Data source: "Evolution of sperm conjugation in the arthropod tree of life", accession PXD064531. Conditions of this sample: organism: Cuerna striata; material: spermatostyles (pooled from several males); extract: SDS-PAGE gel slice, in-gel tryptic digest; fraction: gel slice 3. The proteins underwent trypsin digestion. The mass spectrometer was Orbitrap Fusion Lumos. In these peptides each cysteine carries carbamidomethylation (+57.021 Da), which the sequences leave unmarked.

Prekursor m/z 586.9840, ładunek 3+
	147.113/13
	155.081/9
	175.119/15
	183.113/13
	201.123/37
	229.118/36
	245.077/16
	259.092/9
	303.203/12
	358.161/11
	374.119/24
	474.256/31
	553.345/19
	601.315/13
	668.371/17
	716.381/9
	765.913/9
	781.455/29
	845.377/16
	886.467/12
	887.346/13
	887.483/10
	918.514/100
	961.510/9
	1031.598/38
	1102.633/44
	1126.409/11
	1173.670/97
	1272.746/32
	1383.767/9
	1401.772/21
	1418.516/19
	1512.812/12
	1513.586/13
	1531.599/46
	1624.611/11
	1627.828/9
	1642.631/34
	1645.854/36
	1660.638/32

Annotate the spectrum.
y1 (147.113), y3 (303.203), y5 (553.345), y6 (668.371), y7 (781.455), y8 (918.514), y9 (1031.598), y10 (1102.633), y11 (1173.670), y12 (1272.746), y13 (1401.772), y14^2+ (765.913), y15 (1645.854), b2 (229.118), b3 (358.161), y13-H2O (1383.767), y14-H2O (1512.812), y15-H2O (1627.828), a2 (201.123), internal-DE (245.077), internal-EE (259.092), internal-DEE (374.119)

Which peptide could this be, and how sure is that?
LDEEVAALHLDHLGVK (99%)

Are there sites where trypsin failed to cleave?
None.

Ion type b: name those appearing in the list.
b2 and b3.